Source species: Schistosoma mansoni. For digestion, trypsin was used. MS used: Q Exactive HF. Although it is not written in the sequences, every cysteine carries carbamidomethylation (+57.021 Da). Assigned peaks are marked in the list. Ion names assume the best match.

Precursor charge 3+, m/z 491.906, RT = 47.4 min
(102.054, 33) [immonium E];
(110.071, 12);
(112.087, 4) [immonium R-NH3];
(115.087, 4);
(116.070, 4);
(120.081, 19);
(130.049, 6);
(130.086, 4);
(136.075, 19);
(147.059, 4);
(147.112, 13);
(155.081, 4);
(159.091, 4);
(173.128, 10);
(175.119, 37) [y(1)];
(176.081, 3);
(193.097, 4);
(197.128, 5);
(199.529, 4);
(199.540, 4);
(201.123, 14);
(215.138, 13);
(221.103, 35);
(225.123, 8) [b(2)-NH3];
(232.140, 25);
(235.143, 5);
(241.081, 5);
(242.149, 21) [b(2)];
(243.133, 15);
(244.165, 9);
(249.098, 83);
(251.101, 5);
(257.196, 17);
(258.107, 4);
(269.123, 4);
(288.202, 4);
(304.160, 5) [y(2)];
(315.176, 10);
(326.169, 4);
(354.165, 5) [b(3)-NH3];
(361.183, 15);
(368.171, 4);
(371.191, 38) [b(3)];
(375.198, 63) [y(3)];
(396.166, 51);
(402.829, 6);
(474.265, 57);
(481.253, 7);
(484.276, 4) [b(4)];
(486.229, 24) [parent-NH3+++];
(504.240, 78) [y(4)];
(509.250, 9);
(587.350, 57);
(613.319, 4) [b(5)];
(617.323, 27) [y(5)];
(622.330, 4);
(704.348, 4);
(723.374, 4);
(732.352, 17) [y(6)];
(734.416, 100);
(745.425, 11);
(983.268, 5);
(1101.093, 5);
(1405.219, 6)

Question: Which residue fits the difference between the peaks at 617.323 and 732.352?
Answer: Here the gap is 115.029, a match for aspartate (D) with its residue mass of 115.027.

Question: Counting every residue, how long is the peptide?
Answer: Residue count: 12.

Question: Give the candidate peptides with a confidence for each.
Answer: IQELEEDLEAER - 99%

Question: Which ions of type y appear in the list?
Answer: y1, y2, y3, y4, y5 and y6.